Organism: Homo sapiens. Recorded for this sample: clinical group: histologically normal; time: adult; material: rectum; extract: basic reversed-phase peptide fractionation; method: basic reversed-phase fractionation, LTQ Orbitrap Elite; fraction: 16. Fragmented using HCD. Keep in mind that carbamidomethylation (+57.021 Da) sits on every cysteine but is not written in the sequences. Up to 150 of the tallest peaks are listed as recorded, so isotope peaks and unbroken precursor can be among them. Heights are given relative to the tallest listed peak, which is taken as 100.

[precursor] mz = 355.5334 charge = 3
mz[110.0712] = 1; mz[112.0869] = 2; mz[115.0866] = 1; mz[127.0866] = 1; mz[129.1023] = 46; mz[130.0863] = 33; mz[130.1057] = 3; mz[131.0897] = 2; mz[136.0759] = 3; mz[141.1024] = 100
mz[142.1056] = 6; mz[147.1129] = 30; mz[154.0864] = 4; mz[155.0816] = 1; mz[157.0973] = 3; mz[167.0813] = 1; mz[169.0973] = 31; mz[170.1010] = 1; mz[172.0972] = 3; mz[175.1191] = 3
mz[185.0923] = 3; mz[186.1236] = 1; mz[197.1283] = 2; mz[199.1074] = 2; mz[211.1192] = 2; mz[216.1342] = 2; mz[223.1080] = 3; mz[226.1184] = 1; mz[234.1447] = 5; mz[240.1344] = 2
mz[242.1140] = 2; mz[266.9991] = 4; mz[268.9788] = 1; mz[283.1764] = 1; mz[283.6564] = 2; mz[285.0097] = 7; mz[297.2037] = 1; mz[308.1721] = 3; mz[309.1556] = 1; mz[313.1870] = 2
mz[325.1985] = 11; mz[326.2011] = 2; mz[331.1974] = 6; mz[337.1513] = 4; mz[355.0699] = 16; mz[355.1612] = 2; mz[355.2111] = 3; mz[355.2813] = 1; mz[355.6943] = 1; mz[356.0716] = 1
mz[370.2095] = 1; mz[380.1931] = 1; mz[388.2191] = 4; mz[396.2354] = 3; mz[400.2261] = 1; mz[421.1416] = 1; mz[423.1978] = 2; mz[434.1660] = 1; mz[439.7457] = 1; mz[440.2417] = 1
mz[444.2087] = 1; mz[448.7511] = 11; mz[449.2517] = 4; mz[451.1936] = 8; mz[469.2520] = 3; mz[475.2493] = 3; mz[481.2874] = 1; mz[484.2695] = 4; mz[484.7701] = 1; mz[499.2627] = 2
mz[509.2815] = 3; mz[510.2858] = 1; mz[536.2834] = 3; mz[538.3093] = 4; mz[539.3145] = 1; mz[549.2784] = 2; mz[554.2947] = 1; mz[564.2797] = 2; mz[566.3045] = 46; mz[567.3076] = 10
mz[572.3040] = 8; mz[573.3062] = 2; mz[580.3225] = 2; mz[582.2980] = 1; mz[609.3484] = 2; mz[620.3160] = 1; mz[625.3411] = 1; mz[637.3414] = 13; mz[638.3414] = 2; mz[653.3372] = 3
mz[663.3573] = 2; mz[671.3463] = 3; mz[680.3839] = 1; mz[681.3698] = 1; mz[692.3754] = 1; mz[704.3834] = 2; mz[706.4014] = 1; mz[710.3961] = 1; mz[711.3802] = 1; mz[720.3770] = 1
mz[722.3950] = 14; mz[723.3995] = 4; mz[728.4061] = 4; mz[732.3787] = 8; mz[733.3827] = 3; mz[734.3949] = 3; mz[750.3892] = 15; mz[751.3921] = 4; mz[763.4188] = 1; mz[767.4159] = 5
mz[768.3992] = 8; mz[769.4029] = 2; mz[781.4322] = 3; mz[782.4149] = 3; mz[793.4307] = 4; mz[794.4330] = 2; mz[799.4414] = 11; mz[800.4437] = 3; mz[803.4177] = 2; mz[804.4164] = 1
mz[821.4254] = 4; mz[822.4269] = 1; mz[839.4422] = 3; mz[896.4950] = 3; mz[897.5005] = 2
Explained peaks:
ion	m/z
Imm-R-NH3	112.0869
internal GP-CO	127.0866
y1-H2O	129.1023
y1-NH3	130.0863
y1-H2O iso1	130.1057
y1-NH3 iso1	131.0897
a2	141.1024
a2 iso1	142.1056
y1	147.1129
internal GP	155.0816
y3-H2O++	157.0973
internal PS-H2O	167.0813
b2	169.0973
b2 iso1	170.1010
internal PS	185.0923
y2-H2O	216.1342
y2	234.1447
internal APA	240.1344
internal PSG	242.1140
y3-H2O	313.1870
internal PAR	325.1985
internal PAR iso1	326.2011
y3	331.1974
y4-H2O	370.2095
y4	388.2191
internal APAR	396.2354
y8++	400.2261
y9-H2O++	439.7457
y9-NH3++	440.2417
y9++	448.7511
y9++ iso1	449.2517
y5	475.2493
y10++	484.2695
y10++ iso1	484.7701
internal PARPS	509.2815
internal PARPS iso1	510.2858
y6-H2O	554.2947
internal PARPSG	566.3045
internal PARPSG iso1	567.3076
y6	572.3040
y6 iso1	573.3062
a8	706.4014
y7-H2O	710.3961
y7-NH3	711.3802
y7	728.4061
b8	734.3949
y8-H2O	781.4322
y8-NH3	782.4149
y8	799.4414
y8 iso1	800.4437
y9	896.4950
y9 iso1	897.5005
Likeliest peptide: PAPARPSGPSK
Assignment confidence: 0.99
Molecular formula: C46H77N15O14 | Error: +0.9 ppm | Protein match: Coatomer subunit delta (ARCN1, P48444) | Organism: Homo sapiens | Neutral mass: 1063.578 Da | Residues whose order the peaks leave open: none